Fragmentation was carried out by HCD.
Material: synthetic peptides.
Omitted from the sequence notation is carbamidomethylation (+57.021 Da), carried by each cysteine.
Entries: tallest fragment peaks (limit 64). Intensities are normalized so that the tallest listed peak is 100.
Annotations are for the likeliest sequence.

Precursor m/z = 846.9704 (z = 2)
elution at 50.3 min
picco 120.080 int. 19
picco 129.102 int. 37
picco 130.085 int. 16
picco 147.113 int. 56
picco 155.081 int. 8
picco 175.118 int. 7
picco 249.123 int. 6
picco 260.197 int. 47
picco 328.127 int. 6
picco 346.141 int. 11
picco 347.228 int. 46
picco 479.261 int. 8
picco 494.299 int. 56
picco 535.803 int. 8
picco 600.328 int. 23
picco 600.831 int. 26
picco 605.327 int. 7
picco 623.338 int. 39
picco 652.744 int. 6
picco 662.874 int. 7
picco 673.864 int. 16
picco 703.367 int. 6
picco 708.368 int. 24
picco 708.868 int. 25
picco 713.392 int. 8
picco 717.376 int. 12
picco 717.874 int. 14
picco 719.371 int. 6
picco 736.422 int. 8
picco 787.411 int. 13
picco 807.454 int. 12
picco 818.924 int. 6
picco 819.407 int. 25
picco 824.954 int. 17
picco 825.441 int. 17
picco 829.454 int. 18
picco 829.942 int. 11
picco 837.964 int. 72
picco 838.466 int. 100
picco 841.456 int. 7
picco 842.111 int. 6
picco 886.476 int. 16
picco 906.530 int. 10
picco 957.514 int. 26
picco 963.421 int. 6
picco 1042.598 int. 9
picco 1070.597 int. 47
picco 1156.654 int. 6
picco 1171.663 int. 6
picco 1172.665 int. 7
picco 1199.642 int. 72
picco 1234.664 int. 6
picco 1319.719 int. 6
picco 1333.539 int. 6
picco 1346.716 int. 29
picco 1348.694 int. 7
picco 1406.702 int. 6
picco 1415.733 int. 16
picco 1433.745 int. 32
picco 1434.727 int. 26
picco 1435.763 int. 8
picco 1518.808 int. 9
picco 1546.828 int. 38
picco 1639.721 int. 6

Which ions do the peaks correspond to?
147.113 = y1 +K; 260.197 = y2 +L; 347.228 = y3 +S; 494.299 = y4 +F; 623.338 = y5 +E; 736.422 = y6 +I; 807.454 = y7 +A; 906.530 = y8 +V; 662.874 = y11 2+ +FRD; 713.392 = y12 2+ +T; 155.081 = b2 +GP; 787.411 = b7; 886.476 = b8 +V; 957.514 = b9 +A; 479.261 = b9 2+; 1070.597 = b10 +I; 535.803 = b10 2+; 1199.642 = b11 +E; 600.328 = b11 2+; 1346.716 = b12 +F; 673.864 = b12 2+; 1433.745 = b13 +S; 717.376 = b13 2+; 1546.828 = b14 +L; 129.102 = y1-H2O; 130.085 = y1-NH3; 605.327 = y5-H2O; 1415.733 = b13-H2O; 708.368 = b13-H2O 2+; 708.868 = b13-NH3 2+; 1042.598 = a10; 837.964 = precursor-H2O 2+; 838.466 = precursor-NH3 2+; 249.123 = internal-TF; 120.080 = imm(F); 600.831 = b11 2+ isotope; 717.874 = b13 2+ isotope

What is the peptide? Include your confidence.
GPLTFRDVAIEFSLK (confident)

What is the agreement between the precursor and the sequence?
We calculate m/z 846.9696, so the error is +0.9 ppm.

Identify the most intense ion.
Assignment for m/z 838.466: precursor-NH3 2+, i.e. the whole peptide after loss of ammonia.

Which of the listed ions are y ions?
y1, y2, y3, y4, y5, y6, y7, y8, y11 and y12.